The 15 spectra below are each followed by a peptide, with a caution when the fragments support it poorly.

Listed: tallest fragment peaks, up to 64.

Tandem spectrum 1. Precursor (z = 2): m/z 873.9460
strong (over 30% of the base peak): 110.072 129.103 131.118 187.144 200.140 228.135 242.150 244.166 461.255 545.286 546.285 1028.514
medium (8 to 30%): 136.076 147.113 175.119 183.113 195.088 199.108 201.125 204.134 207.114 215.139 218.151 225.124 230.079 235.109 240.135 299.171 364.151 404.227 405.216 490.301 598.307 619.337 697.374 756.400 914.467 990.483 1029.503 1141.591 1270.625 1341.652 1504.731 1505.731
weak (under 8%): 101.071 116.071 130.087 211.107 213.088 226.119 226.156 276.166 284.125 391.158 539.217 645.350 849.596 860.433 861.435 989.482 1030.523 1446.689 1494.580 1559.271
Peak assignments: Imm-Q 101.071 | Imm-H 110.072 | Imm-Y 136.076 | y1 175.119 | b2-NH3 225.124 | b2 242.150 | y2 276.166 | internal-YAE 364.151 | b3 405.216 | y4 490.301 | y5 619.337 | y6 756.400 | y8 914.467 | b9 990.483 | y9 1028.514 | y10 1141.591 | y11 1270.625 | y12 1341.652 | y13 1504.731 | y13 isotope 1505.731
Assignment: LQYAEINSAHETLTR isolated at M+1
Estimated confidence: high, 99%
Explained intensity: 34%
Taxon: Neurospora crassa

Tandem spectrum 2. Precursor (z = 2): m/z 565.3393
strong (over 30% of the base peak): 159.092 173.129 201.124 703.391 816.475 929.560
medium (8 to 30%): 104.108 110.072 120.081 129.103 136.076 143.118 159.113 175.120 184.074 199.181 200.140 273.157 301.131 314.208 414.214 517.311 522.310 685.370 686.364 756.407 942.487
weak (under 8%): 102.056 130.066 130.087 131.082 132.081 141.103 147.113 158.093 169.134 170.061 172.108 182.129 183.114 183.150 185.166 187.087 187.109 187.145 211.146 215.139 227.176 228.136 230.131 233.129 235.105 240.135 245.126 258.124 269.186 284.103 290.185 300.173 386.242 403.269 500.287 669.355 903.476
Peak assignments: Imm-W 159.092 | y1-NH3 172.108 | a2 173.129 | b2-H2O 183.114 | internal-LT-CO 187.145 | internal-LI-CO 199.181 | internal-NL-CO 200.140 | b2 201.124 | internal-LT 215.139 | internal-LI 227.176 | internal-NL 228.136 | y2-NH3 273.157 | y2 290.185 | internal-IW 300.173 | internal-WN 301.131 | b3 314.208 | y3-NH3 386.242 | y3 403.269 | internal-IWN 414.214 | y4-NH3 500.287 | y4 517.311 | y5-NH3 686.364 | y5 703.391 | y6 816.475 | y7 929.560
Assignment: SLIIWNLTR[+14.0157]
Estimated confidence: very low, 30%

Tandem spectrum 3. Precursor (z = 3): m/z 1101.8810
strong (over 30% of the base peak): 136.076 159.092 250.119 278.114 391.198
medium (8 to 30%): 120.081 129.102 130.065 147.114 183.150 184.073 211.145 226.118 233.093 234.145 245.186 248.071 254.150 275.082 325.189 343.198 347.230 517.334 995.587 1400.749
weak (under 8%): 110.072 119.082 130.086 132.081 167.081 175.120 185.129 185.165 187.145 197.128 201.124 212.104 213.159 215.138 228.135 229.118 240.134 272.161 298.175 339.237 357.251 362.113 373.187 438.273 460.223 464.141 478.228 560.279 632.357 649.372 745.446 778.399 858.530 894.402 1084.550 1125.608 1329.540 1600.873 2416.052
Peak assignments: Imm-H 110.072 | y1-H2O 129.102 | y1-NH3 130.086 | Imm-Y 136.076 | y1 147.114 | internal-PL-CO 183.150 | internal-IT-CO 187.145 | internal-IT-H2O 197.128 | internal-LS 201.124 | internal-PL 211.145 | internal-IT 215.138 | internal-NI 228.135 | internal-LD 229.118 | y2 234.145 | internal-SC[+57.0215] 248.071 | a2 250.119 | internal-C[+57.0215]N 275.082 | b2 278.114 | internal-SPL 298.175 | y3 347.230 | internal-SC[+57.0215]N 362.113 | b3-H2O 373.187 | b3 391.198 | b4-H2O 460.223 | b4 478.228 | y5 517.334 | y6 632.357 | y7 745.446 | y8 858.530 | y9 995.587
Assignment: NYLSC[+57.0215]NITC[+57.0215]DSPLYSIYLEHLLDGIISK isolated at M+2
Estimated confidence: fairly high, 85%
Explained intensity: 58%
Taxon: Neurospora crassa

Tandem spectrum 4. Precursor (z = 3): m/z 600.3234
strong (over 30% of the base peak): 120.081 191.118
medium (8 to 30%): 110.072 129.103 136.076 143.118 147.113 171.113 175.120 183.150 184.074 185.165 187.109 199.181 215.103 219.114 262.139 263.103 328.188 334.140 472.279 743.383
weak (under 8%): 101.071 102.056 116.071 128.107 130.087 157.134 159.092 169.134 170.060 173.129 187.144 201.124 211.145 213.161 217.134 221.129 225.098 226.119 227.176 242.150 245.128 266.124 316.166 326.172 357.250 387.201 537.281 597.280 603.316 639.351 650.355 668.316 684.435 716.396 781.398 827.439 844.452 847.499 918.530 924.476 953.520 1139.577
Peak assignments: Imm-Q 101.071 | Imm-H 110.072 | Imm-F 120.081 | y1-H2O 129.103 | y1-NH3 130.087 | y1 147.113 | internal-PL-CO 183.150 | internal-VI-CO 185.165 | internal-DV-CO 187.109 | a2 191.118 | internal-II-CO 199.181 | internal-PL 211.145 | internal-VI 213.161 | internal-DV 215.103 | b2 219.114 | internal-SH 225.098 | internal-II 227.176 | internal-QL 242.150 | y2 262.139 | internal-FD 263.103 | internal-HQ 266.124 | internal-PLD 326.172 | internal-DVI 328.188 | b3 334.140 | y4 472.279 | y5 603.316 | y6 716.396 | y7-NH3 827.439 | y7 844.452 | y10 1139.577
Assignment: AFDVIIASHQLMPLDK isolated at M+1
Estimated confidence: high, 99%
Explained intensity: 68%
Taxon: Neurospora crassa

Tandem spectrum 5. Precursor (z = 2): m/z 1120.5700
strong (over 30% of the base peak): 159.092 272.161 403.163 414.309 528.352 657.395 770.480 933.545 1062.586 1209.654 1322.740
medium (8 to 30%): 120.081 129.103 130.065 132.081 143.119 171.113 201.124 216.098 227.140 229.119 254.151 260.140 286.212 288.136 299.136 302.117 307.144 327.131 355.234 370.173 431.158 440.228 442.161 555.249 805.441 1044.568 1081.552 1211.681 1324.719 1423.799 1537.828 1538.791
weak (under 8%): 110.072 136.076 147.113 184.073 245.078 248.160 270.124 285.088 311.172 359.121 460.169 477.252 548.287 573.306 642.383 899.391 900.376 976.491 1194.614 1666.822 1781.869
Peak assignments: Imm-F 120.081 | y1-H2O 129.103 | y1 147.113 | b2 216.098 | b3-H2O 299.136 | y2 307.144 | b4-H2O 370.173 | y4 477.252 | y5 548.287
Assignment: NTTAVFALSSGTLGGALEAAVC[+57.0215]K isolated at M+2
Estimated confidence: low, 55%

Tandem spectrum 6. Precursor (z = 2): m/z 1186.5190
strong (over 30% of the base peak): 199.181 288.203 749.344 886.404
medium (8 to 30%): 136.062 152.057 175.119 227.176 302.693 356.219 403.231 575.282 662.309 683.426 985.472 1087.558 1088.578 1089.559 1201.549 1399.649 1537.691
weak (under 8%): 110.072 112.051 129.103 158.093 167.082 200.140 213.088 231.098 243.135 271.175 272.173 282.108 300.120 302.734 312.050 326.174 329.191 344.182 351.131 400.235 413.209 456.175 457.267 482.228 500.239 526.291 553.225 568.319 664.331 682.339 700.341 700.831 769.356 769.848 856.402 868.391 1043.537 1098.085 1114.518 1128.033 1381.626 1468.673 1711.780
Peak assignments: Imm-H 110.072 | y1-NH3 158.093 | y1 175.119 | a2 199.181 | internal-ET-H2O 213.088 | b2 227.176 | internal-ET 231.098 | internal-IE 243.135 | y2-NH3 271.175 | y2 288.203 | internal-IET-H2O 326.174 | internal-IET 344.182 | b3 356.219 | y3 403.231 | b4 457.267 | b5-H2O 526.291 | y5 575.282 | y6 662.309 | y7 749.344 | y8-H2O 868.391 | y8 886.404 | y9 985.472 | y10 1114.518 | y11 1201.549 | y13-H2O 1381.626 | y13 1399.649 | y14-H3PO4 1468.673
Assignment: LIETSSSSS[+79.9663]PTSEVHSSGDDLR isolated at M+1
Estimated confidence: medium, 80%
Alternative assignments: LIETSSS[+79.9663]SSPTSEVHSSGDDLR isolated at M+1 (very low, 5%); LIETSSSS[+79.9663]SPTSEVHSSGDDLR isolated at M+1 (very low, 5%)
The peaks do not settle the modification site.
Taxon: Neurospora crassa

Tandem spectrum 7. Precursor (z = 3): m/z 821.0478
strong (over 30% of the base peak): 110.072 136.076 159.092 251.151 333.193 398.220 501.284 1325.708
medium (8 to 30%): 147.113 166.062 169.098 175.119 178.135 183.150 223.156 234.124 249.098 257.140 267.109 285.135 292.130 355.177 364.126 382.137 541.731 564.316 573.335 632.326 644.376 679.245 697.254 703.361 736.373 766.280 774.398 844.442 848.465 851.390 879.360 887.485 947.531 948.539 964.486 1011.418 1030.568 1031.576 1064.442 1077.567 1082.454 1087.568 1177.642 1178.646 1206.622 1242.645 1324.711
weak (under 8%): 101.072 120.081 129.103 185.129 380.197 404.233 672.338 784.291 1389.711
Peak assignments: Imm-Q 101.072 | Imm-H 110.072 | y1-H2O 129.103 | Imm-Y 136.076 | y1 147.113 | Imm-W 159.092 | internal-PA 169.098 | internal-LA 185.129 | b2-H2O 249.098 | b2 267.109 | internal-YQ 292.130 | y2 333.193 | internal-PAW 355.177 | b3-H2O 364.126 | b3 382.137 | y3 404.233 | y4 501.284 | b9^2 541.731 | y5 632.326 | b5-H2O 679.245 | b5 697.254 | y6 703.361 | b6-H2O 766.280 | y7 774.398 | b6 784.291 | b7-H2O 879.360 | y8 887.485 | b8 1011.418 | b9-H2O 1064.442 | b9 1082.454 | y10 1087.568
Assignment: EHDWESINAYQAELAAMPAWK isolated at M+1
Estimated confidence: fairly high, 95%
Explained intensity: 51%
Taxon: Neurospora crassa

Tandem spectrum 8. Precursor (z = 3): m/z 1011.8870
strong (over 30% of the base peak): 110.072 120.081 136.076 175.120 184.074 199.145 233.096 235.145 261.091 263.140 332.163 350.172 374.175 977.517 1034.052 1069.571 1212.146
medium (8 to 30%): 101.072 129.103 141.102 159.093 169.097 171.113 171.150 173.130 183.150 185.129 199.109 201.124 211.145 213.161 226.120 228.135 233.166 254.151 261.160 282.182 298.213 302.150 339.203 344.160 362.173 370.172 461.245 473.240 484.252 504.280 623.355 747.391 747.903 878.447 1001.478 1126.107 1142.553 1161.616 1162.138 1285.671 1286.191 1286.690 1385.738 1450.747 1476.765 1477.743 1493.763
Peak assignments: Imm-F 120.081 | Imm-Y 136.076 | y1 175.120 | internal-AL 185.129 | internal-SI 201.124 | a2 235.145 | internal-IF 261.160 | b2 263.140 | internal-LAL 298.213 | b3-H2O 332.163 | b3 350.172 | y7^2 461.245 | y12^2 747.391 | y14^2 878.447 | y16^2 977.517 | y17^2 1034.052 | y18^2 1069.571 | y19^2 1126.107 | y20^2 1161.616 | y21^2 1212.146 | y22^2 1285.671 | y24^2 1385.738 | y12-NH3 1476.765 | y12 1493.763
Assignment: YVSIFTALALPTYVPLFQSQTYPTRR isolated at M+1
Estimated confidence: high, 99%
Explained intensity: 52%
Taxon: Neurospora crassa

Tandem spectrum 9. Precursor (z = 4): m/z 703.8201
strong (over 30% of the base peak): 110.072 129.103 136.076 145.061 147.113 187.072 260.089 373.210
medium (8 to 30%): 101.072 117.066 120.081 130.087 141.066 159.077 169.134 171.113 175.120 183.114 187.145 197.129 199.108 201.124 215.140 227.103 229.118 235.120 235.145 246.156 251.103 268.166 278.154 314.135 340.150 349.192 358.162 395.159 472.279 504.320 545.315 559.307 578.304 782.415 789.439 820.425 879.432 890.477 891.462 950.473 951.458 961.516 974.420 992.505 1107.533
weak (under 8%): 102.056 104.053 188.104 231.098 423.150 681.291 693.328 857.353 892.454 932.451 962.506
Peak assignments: Imm-Q 101.072 | Imm-M 104.053 | Imm-H 110.072 | a2 117.066 | y1-H2O 129.103 | y1-NH3 130.087 | Imm-Y 136.076 | b2 145.061 | y1 147.113 | b3 260.089 | internal-PVA 268.166 | y2 278.154 | y3 349.192 | a4 395.159 | b4 423.150 | y5 545.315 | y14^2 857.353 | y8 932.451 | y16^2 974.420
Assignment: SGDYVTLQPHHC[+57.0215]MTHDNSWPVAMK isolated at M+1
Estimated confidence: fairly high, 90%
Explained intensity: 40%
Taxon: Neurospora crassa

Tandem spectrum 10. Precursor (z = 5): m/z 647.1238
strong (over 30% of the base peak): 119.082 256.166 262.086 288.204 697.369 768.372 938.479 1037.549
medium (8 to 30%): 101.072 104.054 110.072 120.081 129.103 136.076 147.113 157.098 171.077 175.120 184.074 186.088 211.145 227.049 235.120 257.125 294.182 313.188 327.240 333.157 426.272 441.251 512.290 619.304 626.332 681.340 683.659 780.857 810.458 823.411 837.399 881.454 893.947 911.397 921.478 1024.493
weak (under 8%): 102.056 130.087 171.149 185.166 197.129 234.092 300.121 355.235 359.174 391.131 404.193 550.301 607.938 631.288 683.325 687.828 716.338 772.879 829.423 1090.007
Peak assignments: Imm-Q 101.072 | Imm-E 102.056 | Imm-M 104.054 | Imm-H 110.072 | Imm-F 120.081 | y1-H2O 129.103 | y1-NH3 130.087 | y1 147.113 | a2 234.092 | internal-ANA 257.125 | b2 262.086 | y2 294.182 | internal-QIA 313.188 | internal-NAF 333.157 | internal-LQI 355.235 | b3 391.131 | internal-ANAF 404.193 | internal-LQIA 426.272 | y3 441.251 | y4 512.290 | b15^3 607.938 | y5 626.332 | b17^3 683.325 | b17^3 isotope 683.659 | y6 697.369 | y7 810.458 | b15^2 911.397 | y8-NH3 921.478 | b17^2 1024.493 | b18^2 1090.007
Assignment: TC[+57.0215]EGILVC[+57.0215]HEHNHPHILMLQIANAFFK isolated at M+2
Estimated confidence: fairly high, 85%
Explained intensity: 40%
Taxon: Neurospora crassa

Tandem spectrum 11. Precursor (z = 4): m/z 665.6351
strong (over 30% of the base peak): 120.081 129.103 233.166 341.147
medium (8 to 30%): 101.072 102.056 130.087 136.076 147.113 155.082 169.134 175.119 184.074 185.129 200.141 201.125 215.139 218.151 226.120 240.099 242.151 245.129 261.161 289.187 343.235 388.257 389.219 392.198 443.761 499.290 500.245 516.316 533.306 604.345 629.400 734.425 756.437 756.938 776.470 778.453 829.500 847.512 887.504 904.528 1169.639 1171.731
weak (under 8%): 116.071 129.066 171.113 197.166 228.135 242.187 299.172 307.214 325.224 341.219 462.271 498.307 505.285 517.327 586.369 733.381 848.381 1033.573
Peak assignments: Imm-Q 101.072 | Imm-E 102.056 | Imm-F 120.081 | internal-GA 129.066 | y1-H2O 129.103 | y1-NH3 130.087 | y1 147.113 | internal-PG 155.082 | internal-VA 171.113 | y2-H2O 200.141 | y2-NH3 201.125 | internal-IT 215.139 | y2 218.151 | internal-PGA 226.120 | internal-QV 228.135 | internal-FI-CO 233.166 | internal-IQ 242.151 | b2 242.187 | internal-PF 245.129 | internal-FI 261.161 | y3 289.187 | internal-QVA 299.172 | b3-H2O 325.224 | internal-PGAD 341.147 | internal-IQV 341.219 | b3 343.235 | y4 388.257 | internal-QFI 389.219 | internal-PFF 392.198 | y5-NH3 499.290 | internal-PFFI 505.285 | y5 516.316 | b10^2 586.369 | y17^3 604.345 | y6 629.400 | b6 734.425 | b14^2 756.437 | b14^2 isotope 756.938 | y7 776.470 | b7-H2O 829.500 | b7 847.512 | y8-NH3 887.504 | y8 904.528 | y9 1033.573 | b10 1171.731
Assignment: KITPFFIKPVPGADLEQFIQVAAK isolated at M+2
Estimated confidence: high, 99%
Explained intensity: 82%
Taxon: Neurospora crassa

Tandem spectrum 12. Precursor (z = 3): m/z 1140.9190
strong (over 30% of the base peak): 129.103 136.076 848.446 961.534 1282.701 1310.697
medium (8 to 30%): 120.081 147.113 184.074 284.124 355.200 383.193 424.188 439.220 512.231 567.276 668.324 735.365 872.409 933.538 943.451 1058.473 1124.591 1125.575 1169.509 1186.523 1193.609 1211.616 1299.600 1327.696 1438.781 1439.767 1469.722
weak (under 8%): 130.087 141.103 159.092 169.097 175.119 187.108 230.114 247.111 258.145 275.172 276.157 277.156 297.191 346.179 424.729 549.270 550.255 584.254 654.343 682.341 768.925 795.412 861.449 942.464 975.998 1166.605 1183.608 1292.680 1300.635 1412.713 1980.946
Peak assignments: Imm-F 120.081 | y1-H2O 129.103 | y1-NH3 130.087 | Imm-Y 136.076 | internal-PA-CO 141.103 | y1 147.113 | internal-PA 169.097 | internal-SV 187.108 | internal-TQ 230.114 | y2-H2O 258.145 | y2 276.157 | internal-IY 277.156 | internal-PAD 284.124 | internal-KPA 297.191 | internal-PADV 383.193 | b7^2 424.729 | y3 439.220 | internal-PADVE 512.231 | y4-H2O 549.270 | y4-NH3 550.255 | y4 567.276 | y5 668.324 | b6 735.365 | b7 848.446 | b15^2 861.449 | y7 872.409 | a8 933.538 | y17^2 942.464 | y8 943.451 | b8 961.534 | y9 1058.473 | b9 1124.591 | y10-NH3 1169.509 | y10 1186.523 | b10-H2O 1193.609 | b10 1211.616 | a11 1282.701 | b11-H2O 1292.680 | y11 1299.600 | b11 1310.697 | y12 1412.713 | b12 1438.781 | y13 1469.722 | y18 1980.946
Assignment: RIYMGNLLYSVKPADVEGLLQDAGFTQYEK isolated at M+2
Estimated confidence: high, 99%
Explained intensity: 83%
Taxon: Neurospora crassa

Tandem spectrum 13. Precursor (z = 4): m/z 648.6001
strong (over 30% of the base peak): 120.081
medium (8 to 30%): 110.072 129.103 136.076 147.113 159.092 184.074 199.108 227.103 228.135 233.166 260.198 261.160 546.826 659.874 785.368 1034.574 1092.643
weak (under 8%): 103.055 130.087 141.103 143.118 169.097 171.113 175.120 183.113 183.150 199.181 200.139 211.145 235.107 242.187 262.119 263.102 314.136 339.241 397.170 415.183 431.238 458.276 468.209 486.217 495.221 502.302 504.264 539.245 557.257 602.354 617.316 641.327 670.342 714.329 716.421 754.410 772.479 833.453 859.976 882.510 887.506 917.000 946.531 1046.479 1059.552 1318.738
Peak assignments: Imm-H 110.072 | Imm-F 120.081 | y1-H2O 129.103 | y1-NH3 130.087 | a2 141.103 | internal-GL-CO 143.118 | y1 147.113 | b2 169.097 | internal-GL 171.113 | internal-LP-CO 183.150 | internal-PT 199.108 | internal-LP 211.145 | internal-PE 227.103 | internal-GGL 228.135 | internal-DF-CO 235.107 | y2-H2O 242.187 | y2 260.198 | internal-FGG 262.119 | internal-DF 263.102 | internal-PTD 314.136 | internal-PLK 339.241 | internal-PTDT 415.183 | b5-H2O 468.209 | b5 486.217 | internal-LHED 495.221 | y4 504.264 | b6-H2O 539.245 | y9^2 546.826 | b6 557.257 | y5 641.327 | y11^2 659.874 | b7 670.342 | y12^2 716.421 | y6 754.410 | b8 785.368 | y7 882.510 | b11 1046.479 | y9 1092.643 | y11 1318.738
Assignment: APTDTALDFGGLLPEPLKLHEDLK isolated at M+1
Estimated confidence: high, 99%
Explained intensity: 73%
Taxon: Neurospora crassa

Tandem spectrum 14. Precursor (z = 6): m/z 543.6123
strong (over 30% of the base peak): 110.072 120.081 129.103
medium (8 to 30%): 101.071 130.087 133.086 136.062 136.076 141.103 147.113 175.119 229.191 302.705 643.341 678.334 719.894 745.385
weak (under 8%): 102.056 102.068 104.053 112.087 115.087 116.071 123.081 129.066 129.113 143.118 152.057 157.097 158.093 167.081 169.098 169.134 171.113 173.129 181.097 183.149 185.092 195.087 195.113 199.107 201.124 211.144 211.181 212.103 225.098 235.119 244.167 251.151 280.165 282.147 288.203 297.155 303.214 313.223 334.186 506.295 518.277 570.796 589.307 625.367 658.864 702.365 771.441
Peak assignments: no assignments
Assignment: none found

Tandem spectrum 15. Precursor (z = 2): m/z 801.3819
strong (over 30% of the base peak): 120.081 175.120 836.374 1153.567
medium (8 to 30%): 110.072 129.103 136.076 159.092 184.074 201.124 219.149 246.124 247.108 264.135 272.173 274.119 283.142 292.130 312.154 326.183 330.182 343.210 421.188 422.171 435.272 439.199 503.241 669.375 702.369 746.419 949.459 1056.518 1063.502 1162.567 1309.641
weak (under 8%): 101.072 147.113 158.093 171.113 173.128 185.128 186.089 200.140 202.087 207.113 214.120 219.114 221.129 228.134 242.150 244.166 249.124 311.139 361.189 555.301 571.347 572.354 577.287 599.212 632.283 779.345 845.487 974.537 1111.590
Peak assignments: a1 101.072 | Imm-F 120.081 | Imm-Y 136.076 | y1-NH3 158.093 | internal-LG 171.113 | y1 175.120 | internal-NL-CO 200.140 | internal-VN 214.120 | internal-NL 228.134 | a2 264.135 | b2-H2O 274.119 | b2 292.130 | internal-YF 311.139 | y3-NH3 326.183 | y3 343.210 | internal-FVN 361.189 | b3-H2O 421.188 | b3-NH3 422.171 | b3 439.199 | y4 503.241 | y5 632.283 | y7 836.374 | y8 949.459 | y9 1063.502 | y10 1162.567 | y11 1309.641
Assignment: QYFVNLGFEC[+57.0215]PAR isolated at M+1
Estimated confidence: high, 99%
Explained intensity: 55%
Taxon: Neurospora crassa

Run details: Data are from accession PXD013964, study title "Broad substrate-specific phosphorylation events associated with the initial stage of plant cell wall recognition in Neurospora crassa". The sample is from Neurospora crassa. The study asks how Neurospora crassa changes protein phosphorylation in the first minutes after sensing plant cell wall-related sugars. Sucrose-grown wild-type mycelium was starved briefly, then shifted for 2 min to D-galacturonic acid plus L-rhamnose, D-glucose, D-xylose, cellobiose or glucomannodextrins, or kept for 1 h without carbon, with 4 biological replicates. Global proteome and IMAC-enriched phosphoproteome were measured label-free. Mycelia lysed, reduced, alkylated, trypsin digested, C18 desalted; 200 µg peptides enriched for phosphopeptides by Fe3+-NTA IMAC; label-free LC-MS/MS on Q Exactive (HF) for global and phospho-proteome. Protein cleavage by trypsin.